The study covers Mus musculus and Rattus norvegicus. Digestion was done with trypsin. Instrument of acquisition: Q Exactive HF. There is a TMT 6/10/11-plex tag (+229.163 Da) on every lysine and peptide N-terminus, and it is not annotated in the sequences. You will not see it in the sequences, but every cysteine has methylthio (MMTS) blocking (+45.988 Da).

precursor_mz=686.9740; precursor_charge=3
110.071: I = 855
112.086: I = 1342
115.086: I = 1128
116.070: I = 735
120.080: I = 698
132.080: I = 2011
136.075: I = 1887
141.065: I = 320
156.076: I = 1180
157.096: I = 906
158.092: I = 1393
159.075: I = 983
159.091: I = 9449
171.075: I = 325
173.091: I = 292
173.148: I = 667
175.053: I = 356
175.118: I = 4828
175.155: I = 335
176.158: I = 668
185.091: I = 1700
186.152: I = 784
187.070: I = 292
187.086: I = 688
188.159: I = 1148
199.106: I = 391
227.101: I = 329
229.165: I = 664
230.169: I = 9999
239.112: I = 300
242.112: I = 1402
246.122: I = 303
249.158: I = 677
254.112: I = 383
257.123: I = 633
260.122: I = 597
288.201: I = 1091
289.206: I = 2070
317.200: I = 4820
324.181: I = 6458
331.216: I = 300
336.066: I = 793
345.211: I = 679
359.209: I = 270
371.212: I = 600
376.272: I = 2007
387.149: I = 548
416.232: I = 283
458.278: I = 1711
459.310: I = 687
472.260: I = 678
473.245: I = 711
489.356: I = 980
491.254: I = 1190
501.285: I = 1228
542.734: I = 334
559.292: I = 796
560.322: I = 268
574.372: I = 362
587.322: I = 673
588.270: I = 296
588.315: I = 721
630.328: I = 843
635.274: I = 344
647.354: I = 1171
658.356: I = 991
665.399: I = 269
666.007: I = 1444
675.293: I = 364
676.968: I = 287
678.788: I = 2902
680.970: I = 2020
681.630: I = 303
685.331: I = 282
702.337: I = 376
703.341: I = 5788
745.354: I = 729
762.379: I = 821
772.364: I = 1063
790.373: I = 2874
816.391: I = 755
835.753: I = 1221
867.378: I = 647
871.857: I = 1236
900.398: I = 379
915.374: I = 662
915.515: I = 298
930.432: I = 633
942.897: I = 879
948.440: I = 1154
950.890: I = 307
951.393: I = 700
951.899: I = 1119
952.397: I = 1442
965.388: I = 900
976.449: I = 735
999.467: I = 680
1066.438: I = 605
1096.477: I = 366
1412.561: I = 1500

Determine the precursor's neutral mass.
Taking the proton mass 1.00728 off the m/z and then multiplying by 3 gives 2057.900 Da.

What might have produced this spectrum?
SPSSDSWTCADASTGRR
Certainty: 0.99
Other candidates: -

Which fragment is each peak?
R-NH3 immonium at 112.086 | int. AS-H2O at 141.065 | int. PS-CO at 157.096 | y1-NH3 at 158.092 | int. AS at 159.075 | W immonium at 159.091 | y1 at 175.118 | int. PS at 185.091 | int. AD at 187.070 | whole tag at 230.169 | int. AST-H2O at 242.112 | int. AST at 260.122 | a1 at 289.206 | b1 at 317.200 | y6++ at 324.181 | y2 at 331.216 | int. CAD at 336.066 | y3-NH3 at 371.212 | int. PSSD at 387.149 | y4-NH3 at 472.260 | b3 at 501.285 | y5-NH3 at 559.292 | a4 at 560.322 | b4 at 588.315 | y6-NH3 at 630.328 | y11++ at 635.274 | y6 at 647.354 | y12++ at 678.788 | precursor-H2O+++ at 680.970 | b5-H2O at 685.331 | b5 at 703.341 | y7-NH3 at 745.354 | y7 at 762.379 | b6-H2O at 772.364 | b6 at 790.373 | y8-NH3 at 816.391 | y16++ at 871.857 | b16++ at 942.897 | y9-NH3 at 965.388 | b7 at 976.449 | y10-NH3 at 1066.438 | b11 at 1412.561

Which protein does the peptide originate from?
ADP-ribosylation factor GTPase-activating protein 1 (Arfgap1, Q9EPJ9, Mus musculus), residues 342 to 358 (shared; other genes: 1).